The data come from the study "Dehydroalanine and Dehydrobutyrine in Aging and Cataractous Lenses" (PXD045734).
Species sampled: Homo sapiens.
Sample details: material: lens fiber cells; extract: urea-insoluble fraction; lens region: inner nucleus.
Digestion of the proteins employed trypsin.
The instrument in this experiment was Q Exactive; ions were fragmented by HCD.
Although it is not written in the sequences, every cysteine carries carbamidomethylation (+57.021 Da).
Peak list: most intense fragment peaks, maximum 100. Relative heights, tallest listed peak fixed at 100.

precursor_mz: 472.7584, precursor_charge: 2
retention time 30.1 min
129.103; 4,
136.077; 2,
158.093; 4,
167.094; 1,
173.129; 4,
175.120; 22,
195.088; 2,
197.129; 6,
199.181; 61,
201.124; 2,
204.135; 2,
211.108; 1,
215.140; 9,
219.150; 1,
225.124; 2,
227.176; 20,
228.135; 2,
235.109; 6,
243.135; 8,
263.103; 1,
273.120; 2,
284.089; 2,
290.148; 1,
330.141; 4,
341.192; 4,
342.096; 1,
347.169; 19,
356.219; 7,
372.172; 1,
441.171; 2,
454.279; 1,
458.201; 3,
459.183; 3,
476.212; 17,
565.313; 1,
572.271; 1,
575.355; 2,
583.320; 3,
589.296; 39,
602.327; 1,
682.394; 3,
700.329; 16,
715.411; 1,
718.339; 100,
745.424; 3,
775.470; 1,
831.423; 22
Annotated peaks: y1-NH3 (158.093), y1 (175.120), a2 (199.181), IE-CO internal (215.140), IE-H2O internal (225.124), b2 (227.176), IE internal (243.135), y2-NH3 (273.120), y2 (290.148), y3-NH3 (330.141), y3 (347.169), b3 (356.219), y4-H2O (458.201), y4-NH3 (459.183), y4 (476.212), y5-NH3 (572.271), y5 (589.296), y6-H2O (700.329), y6 (718.339), y7 (831.423)
Top hit: IIEIEGN[Deamidated]R
Chance of being right: 99%
Mods: deamidation on N7; Precursor mass error: +5.1 ppm; Bond coverage: 7 of 7; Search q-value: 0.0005; Source protein: Filensin (BFSP1, Q12934); Protein's organism: Homo sapiens